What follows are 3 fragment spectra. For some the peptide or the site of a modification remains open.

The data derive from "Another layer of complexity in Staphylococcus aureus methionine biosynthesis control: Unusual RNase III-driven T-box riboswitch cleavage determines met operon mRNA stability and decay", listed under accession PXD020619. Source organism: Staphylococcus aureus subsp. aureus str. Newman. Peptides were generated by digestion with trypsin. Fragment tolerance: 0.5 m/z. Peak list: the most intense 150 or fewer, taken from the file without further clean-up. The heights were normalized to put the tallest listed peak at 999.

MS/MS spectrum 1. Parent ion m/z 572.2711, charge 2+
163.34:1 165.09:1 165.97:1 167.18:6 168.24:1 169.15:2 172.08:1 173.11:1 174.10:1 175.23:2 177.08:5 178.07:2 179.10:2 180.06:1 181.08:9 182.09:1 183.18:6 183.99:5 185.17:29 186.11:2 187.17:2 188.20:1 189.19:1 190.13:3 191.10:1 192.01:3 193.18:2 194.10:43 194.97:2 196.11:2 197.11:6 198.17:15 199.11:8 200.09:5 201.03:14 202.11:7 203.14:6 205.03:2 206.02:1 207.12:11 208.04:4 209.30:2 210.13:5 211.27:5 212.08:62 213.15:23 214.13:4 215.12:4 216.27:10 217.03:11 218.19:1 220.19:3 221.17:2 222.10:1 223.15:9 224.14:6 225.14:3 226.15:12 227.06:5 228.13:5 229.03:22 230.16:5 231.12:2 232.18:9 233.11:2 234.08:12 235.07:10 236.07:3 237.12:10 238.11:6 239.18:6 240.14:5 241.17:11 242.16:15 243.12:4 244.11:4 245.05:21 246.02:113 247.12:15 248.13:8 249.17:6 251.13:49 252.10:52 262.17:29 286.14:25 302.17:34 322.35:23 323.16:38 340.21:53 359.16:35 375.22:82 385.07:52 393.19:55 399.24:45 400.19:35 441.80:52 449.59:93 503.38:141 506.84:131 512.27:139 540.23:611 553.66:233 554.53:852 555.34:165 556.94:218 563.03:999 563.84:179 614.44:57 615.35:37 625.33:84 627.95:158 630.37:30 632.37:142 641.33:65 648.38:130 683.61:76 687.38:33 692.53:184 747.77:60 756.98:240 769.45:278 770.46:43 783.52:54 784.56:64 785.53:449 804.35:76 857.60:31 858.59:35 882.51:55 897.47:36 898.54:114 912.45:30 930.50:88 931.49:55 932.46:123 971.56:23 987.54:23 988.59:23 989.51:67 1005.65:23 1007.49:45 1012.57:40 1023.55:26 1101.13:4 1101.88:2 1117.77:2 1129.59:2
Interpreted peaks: 212.08 y2+ +GK[Label:13C(6)15N(2)], 340.21 y3+ +Q, 503.38 y4+ +Y, 632.37 y5+ +E, 785.53 y6+ +H[Oxidation], 898.54 y7+ +I, 1012.57 y8+ +N, 506.84 y8++, 246.02 b2+ +MN, 359.16 b3+ +I, 512.27 b4+ +H[Oxidation], 641.33 b5+ +E, 804.35 b6+ +Y, 932.46 b7+ +Q, 989.51 b8+ +G, 194.10 y2-H2O+, 322.35 y3-H2O+, 323.16 y3-NH3+, 614.44 y5-H2O+, 229.03 b2-NH3+, 563.03 precursor-H2O++
Hits:
* MNIH[Oxidation]EYQGK[Label:13C(6)15N(2)] 75%
* M[Oxidation]NIHEYQGK[Label:13C(6)15N(2)] 25%
Too few site-determining ions to place the modification firmly.
Precursor neutral mass: 1142.528 Da

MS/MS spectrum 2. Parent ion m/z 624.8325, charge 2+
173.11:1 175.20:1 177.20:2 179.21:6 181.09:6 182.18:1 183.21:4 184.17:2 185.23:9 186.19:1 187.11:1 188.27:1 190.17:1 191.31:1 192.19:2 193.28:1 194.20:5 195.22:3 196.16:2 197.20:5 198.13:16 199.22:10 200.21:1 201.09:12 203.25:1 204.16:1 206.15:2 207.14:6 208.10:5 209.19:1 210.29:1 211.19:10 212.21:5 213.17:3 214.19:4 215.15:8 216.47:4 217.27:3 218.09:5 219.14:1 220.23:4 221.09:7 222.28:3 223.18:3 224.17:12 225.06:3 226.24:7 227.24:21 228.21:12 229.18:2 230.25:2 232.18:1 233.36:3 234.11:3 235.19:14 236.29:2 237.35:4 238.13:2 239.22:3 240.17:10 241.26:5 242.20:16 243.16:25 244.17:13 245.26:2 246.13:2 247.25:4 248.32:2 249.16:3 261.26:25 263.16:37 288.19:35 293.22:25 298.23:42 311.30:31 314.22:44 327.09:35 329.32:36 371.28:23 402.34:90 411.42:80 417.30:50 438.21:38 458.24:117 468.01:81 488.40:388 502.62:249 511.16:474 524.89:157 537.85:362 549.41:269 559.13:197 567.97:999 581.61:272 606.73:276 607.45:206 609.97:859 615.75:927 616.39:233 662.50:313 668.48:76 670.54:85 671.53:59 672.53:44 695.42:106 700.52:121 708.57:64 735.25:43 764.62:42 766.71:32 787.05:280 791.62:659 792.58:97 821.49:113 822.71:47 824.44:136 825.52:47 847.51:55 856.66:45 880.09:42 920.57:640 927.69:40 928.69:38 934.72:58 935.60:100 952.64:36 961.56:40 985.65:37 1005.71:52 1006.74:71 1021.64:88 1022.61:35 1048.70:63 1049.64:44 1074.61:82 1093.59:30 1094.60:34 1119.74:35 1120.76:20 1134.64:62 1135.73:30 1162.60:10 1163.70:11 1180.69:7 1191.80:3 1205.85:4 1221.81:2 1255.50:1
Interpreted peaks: 288.19 y2+ +LR, 402.34 y3+ +N, 549.41 y4+ +F, 662.50 y5+ +L, 791.62 y6+ +E, 920.57 y7+ +E, 1048.70 y8+ +K, 524.89 y8++, 329.32 b3+ +[Delta:H(2)C(2)]-SSK, 458.24 b4+ +E, 700.52 b6+ +EL, 847.51 b7+ +F, 961.56 b8+ +N, 1074.61 b9+ +L, 537.85 b9++, 311.30 b3-H2O+, 615.75 precursor-H2O++, 792.58 y6+ M+1, 1049.64 y8+ M+1
Hits:
* [Delta:H(2)C(2)]-SSKEELFNLR 60%
Precursor neutral mass: 1247.650 Da

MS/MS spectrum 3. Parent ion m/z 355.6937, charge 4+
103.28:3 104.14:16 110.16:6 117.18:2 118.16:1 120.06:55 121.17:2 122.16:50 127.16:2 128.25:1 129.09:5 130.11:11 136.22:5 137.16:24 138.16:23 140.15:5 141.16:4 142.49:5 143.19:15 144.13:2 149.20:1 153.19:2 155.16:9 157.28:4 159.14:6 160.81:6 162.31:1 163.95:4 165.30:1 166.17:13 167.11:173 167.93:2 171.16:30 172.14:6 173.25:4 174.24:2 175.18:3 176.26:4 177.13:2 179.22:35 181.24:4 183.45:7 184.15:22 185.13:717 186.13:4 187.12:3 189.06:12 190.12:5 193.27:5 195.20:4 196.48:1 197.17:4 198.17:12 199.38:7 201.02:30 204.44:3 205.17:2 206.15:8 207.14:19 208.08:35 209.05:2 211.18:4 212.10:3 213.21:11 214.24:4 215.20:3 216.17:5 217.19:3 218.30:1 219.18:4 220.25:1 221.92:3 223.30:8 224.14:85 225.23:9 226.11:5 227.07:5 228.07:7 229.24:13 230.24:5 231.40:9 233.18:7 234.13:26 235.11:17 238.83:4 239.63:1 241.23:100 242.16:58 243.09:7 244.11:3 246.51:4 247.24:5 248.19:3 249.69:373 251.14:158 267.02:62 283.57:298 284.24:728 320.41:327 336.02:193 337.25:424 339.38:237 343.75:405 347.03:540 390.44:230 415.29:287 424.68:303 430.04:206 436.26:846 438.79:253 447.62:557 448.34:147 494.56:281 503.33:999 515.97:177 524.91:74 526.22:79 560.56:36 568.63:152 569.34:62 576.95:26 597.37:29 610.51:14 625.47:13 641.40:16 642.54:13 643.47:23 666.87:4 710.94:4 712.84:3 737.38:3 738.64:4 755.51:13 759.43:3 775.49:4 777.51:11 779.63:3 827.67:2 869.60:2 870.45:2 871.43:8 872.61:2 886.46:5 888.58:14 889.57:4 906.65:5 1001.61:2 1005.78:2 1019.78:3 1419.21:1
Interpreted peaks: 185.13 y1+ +R[Label:13C(6)15N(4)], 284.24 y2+ +V, 415.29 y3+ +M, 208.08 y3++, 643.47 y5+ +VE, 390.44 y6++ +K[Label:13C(6)15N(2)], 447.62 y7++ +D, 436.26 y10+++ +HQF, 251.14 b2+ +LH, 503.33 b8++, 336.02 b8+++, 568.63 b9++ +M, 167.11 y1-H2O+, 430.04 b7-H2O++, 494.56 b8-H2O++, 438.79 b7++ or y7-H2O++, 120.06 imm F
Hits:
* LHQFDK[Label:13C(6)15N(2)]VEMVR[Label:13C(6)15N(4)] 99%
Share of listed intensity explained: 56% | Precursor neutral mass: 1418.746 Da